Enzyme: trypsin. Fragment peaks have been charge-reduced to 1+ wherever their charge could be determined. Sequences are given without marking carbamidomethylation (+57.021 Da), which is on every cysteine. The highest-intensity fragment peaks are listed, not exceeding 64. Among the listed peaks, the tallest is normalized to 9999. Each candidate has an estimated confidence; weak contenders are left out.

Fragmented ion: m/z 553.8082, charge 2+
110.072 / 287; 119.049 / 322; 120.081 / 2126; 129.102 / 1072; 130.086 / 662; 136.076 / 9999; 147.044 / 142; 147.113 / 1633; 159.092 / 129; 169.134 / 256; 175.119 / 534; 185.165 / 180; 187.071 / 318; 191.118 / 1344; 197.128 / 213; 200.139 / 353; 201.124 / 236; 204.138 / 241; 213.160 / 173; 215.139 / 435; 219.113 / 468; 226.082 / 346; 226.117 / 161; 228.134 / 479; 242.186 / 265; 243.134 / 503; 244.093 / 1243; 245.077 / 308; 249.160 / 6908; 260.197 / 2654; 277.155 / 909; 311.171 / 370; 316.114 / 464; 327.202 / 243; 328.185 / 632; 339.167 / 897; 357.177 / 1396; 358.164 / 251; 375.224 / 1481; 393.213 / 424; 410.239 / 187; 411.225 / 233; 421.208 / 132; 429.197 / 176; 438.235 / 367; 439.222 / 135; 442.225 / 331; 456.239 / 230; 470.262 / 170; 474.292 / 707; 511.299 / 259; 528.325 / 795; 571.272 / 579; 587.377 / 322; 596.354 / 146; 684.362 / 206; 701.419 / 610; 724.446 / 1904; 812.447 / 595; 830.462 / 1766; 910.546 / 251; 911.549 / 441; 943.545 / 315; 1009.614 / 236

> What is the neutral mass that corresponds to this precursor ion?
Applying (m/z − 1.00728) × 2 yields 1105.602 Da.

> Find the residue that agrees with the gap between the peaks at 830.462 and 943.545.
Difference 113.083, in line with leucine or isoleucine (L/I) (residue mass 113.084).

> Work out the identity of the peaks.
136.076 is immonium Y | 249.160 is a2 | 260.197 is y2 | 830.462 is y7 | 147.113 is y1 | 375.224 is y3 | 357.177 is internal IEN | 244.093 is internal EN | 129.102 is y1-H2O | 277.155 is b2 | 339.167 is internal IEN-H2O | 474.292 is y4 | 130.086 is y1-NH3 | 328.185 is internal LVD | 701.419 is y6 | 812.447 is y7-H2O | 243.134 is internal IE | 228.134 is internal NL | 215.139 is internal IE-CO | 200.139 is internal NL-CO | 226.082 is internal EN-H2O | 587.377 is y5 | 943.545 is y8 | 242.186 is y2-H2O | 327.202 is internal NLV | 185.165 is internal LV-CO | 213.160 is internal LV | 470.262 is internal IENL

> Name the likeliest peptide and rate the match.
YIENLVDIK
Conf.: 0.99

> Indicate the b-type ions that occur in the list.
b2.

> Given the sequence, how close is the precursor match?
From the calculated m/z, 553.8082, an error of -0.1 ppm follows.